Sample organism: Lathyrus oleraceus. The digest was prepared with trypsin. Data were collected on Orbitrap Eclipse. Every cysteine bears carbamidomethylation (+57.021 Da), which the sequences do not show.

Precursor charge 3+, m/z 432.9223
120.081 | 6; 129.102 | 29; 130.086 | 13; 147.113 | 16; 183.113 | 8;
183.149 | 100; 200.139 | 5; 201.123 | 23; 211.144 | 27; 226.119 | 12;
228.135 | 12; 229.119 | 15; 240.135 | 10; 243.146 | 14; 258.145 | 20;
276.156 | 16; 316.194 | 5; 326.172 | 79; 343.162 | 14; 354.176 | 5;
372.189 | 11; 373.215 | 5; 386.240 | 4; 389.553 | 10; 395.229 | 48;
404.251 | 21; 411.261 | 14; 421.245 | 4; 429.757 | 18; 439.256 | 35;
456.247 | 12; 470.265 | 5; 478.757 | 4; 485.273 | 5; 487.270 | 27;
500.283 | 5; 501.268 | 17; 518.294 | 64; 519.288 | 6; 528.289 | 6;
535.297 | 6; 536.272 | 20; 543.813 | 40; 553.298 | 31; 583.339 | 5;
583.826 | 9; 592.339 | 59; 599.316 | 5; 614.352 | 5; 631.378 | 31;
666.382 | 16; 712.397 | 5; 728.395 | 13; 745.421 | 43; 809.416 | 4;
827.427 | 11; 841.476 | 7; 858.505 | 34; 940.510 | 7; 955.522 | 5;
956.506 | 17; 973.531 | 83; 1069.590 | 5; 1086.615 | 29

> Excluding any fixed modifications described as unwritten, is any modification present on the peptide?
No, there is none to report.

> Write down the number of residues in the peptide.
It contains 11 residues.

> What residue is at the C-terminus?
K, lysine.

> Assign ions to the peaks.
129.102 (y1-H2O), 130.086 (y1-NH3), 147.113 (y1), 183.149 (a2), 200.139 (int. LN-CO), 201.123 (int. LD-CO), 211.144 (b2), 228.135 (int. LN), 229.119 (int. LD), 243.146 (int. NK), 258.145 (y2-H2O), 276.156 (y2), 316.194 (y5^2), 326.172 (int. PLD), 343.162 (int. DLN), 354.176 (int. NKE-H2O), 372.189 (int. NKE), 373.215 (y6^2), 386.240 (y3-H2O), 395.229 (y10^3), 404.251 (y3), 411.261 (a4), 421.245 (b4-H2O), 429.757 (y7^2), 439.256 (b4), 456.247 (int. LDLN), 478.757 (y8-NH3^2), 485.273 (int. INKE), 487.270 (y8^2), 500.283 (y4-H2O), 501.268 (y4-NH3), 518.294 (y4), 535.297 (y9-NH3^2), 543.813 (y9^2), 553.298 (int. PLDLN), 583.339 (y10-H2O^2), 583.826 (y10-NH3^2), 592.339 (y10^2), 614.352 (y5-NH3), 631.378 (y5), 666.382 (b6), 728.395 (y6-NH3), 745.421 (y6), 841.476 (y7-NH3), 858.505 (y7), 955.522 (y8-H2O), 956.506 (y8-NH3), 973.531 (y8), 1069.590 (y9-NH3), 1086.615 (y9)

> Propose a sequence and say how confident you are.
1. IPLDLNINKEK, 99%